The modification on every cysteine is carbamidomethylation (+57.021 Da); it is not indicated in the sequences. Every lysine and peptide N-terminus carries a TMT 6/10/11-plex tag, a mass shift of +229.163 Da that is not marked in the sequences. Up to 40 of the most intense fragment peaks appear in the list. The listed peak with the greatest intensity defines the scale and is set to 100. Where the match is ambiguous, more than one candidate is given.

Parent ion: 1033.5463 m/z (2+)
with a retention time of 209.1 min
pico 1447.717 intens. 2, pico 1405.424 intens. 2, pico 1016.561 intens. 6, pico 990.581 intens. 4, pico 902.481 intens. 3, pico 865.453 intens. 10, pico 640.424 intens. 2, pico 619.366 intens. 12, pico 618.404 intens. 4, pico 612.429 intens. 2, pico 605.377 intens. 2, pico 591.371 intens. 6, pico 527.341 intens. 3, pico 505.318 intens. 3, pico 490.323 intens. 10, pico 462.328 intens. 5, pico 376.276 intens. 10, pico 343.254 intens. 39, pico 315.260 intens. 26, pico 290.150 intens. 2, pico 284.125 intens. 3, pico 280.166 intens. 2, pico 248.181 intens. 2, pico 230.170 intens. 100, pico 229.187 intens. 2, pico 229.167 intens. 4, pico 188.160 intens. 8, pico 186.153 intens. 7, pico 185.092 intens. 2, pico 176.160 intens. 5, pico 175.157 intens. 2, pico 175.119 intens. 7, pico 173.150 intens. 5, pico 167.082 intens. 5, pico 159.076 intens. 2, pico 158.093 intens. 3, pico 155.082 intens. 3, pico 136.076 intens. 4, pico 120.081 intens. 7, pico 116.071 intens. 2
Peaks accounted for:
y1 +R	175.119
y9	865.453
y15	1447.717
b1 +L	343.254
b2 +F	490.323
b3 +E	619.366
b6 +PGE	902.481
y1-NH3	158.093
a1	315.260
a2	462.328
a3	591.371
internal-EPG	284.125
Imm-F	120.081
intact tag	230.170
Top hit: LFEPGEIADFGAASVASR
Est. probability: 90%
Mods: only the fixed ones
Calculated monoisotopic mass: 2065.0683 Da
Share of listed intensity explained: 71%
Cleavages seen: 6 of 17
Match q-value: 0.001
Measured neutral mass: 2065.078 Da
Stretches of unproven order: P4-E6, I7-D9, F10-S17

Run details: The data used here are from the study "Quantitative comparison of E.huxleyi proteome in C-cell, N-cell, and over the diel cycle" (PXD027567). The sample was prepared from Emiliania huxleyi. enzyme=trypsin. Spectra were acquired by HCD fragmentation; the instrument was Q Exactive HF.